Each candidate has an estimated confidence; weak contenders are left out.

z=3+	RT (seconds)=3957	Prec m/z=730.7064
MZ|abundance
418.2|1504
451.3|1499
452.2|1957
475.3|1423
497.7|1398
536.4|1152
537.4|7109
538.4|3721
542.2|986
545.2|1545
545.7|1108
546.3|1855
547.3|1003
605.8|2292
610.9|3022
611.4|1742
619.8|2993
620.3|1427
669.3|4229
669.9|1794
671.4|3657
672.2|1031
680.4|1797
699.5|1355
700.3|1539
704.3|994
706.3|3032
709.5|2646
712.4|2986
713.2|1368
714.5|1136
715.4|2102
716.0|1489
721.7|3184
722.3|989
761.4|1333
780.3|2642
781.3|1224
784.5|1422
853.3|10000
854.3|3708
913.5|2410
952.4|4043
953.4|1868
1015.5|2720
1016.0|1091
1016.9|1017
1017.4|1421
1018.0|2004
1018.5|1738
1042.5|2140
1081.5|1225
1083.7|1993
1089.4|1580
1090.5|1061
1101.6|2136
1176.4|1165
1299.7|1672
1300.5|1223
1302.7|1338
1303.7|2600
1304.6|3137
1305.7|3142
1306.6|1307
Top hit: [TMTpro]-VAPVLETSHVFC[Carbamidomethyl]C[Carbamidomethyl]PNR
Estimated confidence: 99%
PTMs: a TMTpro tag on the N-terminus, carbamidomethylation on C12 and carbamidomethylation on C13 | Theoretical neutral mass: 2189.1046 Da | Error: -3.3 ppm | Backbone bonds with an ion: 10 of 15 | Precursor neutral mass: 2189.097 Da
Annotation:
- 475.3: b2
- 545.2: y8++
- 546.3: y4
- 610.9: b9-H2O++
- 619.8: b9++
- 669.3: b10++
- 671.4: b4
- 672.2: b4 13C
- 706.3: y5
- 784.5: b5
- 853.3: y6
- 854.3: y6 13C
- 913.5: b6
- 952.4: y7
- 953.4: y7 13C
- 1083.7: b8-H2O
- 1089.4: y8
- 1090.5: y8 13C
- 1101.6: b8
- 1176.4: y9

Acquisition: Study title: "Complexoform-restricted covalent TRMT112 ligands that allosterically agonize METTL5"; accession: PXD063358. The sample originates from Homo sapiens. Conditions of this sample: strain: Ramos; material: cells; extract: streptavidin enrichment of probe-labelled proteins (protein-directed ABPP); method: TMT multiplex, MS3, Orbitrap; multiplexed conditions: DMSO or competitors FWG-1A, FWG-1B, FWG-2A, FWG-2B (50 µM, 3 h) followed by alkyne probes FWG-3A, FWG-3B, FWG-4A, FWG-4B (10 µM, 1 h); fraction: 08. Protein digestion was performed with trypsin. Fragmentation | CID. Fragment masses are of low resolution, good to about 0.5 m/z.